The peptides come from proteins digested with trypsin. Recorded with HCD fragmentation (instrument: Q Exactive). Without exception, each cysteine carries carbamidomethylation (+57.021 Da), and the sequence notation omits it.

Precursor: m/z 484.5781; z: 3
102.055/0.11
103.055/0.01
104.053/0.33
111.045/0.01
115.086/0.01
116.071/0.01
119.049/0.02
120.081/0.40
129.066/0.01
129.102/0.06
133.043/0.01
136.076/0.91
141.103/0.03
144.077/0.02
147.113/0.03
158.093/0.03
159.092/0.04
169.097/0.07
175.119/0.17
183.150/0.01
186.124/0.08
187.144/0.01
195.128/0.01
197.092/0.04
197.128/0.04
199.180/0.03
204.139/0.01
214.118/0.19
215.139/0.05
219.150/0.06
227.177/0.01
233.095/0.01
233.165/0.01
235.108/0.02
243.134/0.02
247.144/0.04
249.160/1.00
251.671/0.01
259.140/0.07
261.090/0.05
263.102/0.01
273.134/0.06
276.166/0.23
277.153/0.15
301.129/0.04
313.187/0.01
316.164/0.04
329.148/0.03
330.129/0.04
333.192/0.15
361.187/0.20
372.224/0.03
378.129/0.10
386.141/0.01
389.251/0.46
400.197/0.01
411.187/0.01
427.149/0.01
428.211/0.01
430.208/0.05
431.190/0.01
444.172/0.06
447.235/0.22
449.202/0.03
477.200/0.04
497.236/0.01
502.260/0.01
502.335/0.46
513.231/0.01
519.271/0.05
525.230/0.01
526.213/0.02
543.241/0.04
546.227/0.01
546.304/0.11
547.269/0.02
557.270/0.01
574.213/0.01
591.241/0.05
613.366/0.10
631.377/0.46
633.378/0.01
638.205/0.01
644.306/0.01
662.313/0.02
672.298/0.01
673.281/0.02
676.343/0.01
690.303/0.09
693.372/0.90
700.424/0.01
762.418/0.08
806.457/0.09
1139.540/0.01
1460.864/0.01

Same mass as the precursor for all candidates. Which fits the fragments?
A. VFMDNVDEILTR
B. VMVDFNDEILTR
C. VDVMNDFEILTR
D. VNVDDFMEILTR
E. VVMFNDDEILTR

Candidate D: VNVDDFMEILTR. A count of matched b and y ions gives 8 for A, 7 for B, 8 for C, 14 for D and 7 for E.

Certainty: 0.99
Assigned peaks: 631.377 is y5, 389.251 is y3, 502.335 is y4, 120.081 is imm F, 104.053 is imm M, 276.166 is y2, 214.118 is b2, 175.119 is y1, 102.055 is imm E, 378.129 is DDF internal, 613.366 is y5-H2O, 690.303 is b6, 762.418 is y6, 186.124 is a2, 259.140 is y2-NH3, 444.172 is NVDD internal, 330.129 is VDD internal, 543.241 is b5, 197.092 is b2-NH3, 477.200 is VDDF internal, 372.224 is y3-NH3, 329.148 is NVD internal, 158.093 is y1-NH3, 673.281 is b6-NH3, 526.213 is b5-NH3, 662.313 is a6, 313.187 is b3, 195.128 is y3 2+, 411.187 is b4-NH3, 428.211 is b4, 525.230 is b5-H2O, 1139.540 is y9, 251.671 is y4 2+, 672.298 is b6-H2O